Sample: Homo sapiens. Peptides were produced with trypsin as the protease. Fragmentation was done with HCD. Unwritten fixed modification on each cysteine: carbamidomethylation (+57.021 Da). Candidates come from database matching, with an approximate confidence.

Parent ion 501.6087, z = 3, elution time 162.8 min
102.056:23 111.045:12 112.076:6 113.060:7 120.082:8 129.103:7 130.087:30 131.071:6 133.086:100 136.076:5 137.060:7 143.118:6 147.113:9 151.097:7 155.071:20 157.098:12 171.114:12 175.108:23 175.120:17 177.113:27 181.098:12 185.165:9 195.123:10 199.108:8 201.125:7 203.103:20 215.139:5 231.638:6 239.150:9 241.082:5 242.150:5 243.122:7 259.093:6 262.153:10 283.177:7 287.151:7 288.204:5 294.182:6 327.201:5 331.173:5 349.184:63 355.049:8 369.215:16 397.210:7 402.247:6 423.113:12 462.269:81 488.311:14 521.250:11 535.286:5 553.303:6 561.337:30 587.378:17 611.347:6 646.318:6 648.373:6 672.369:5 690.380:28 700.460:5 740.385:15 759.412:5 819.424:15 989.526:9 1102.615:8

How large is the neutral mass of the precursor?
Result 1501.804 Da; calc: (m/z − 1.00728) × 3.

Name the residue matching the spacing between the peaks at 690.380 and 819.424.
The gap is 129.044, which matches glutamate (E), residue mass 129.043.

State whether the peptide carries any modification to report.
None.

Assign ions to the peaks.
E immonium at 102.056; a(2) at 175.108; y(1) at 175.120; b(2) at 203.103; y(4)^2 at 231.638; y(2) at 262.153; y(3)-18 at 331.173; y(3) at 349.184; int. PTLG at 369.215; y(4) at 462.269; b(6)-18 at 553.303; y(5) at 561.337; y(6)-18 at 672.369; y(6) at 690.380; y(7) at 819.424; y(9) at 989.526; y(10) at 1102.615

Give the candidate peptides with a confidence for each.
* TTPTLGLEEVLSSR | 99%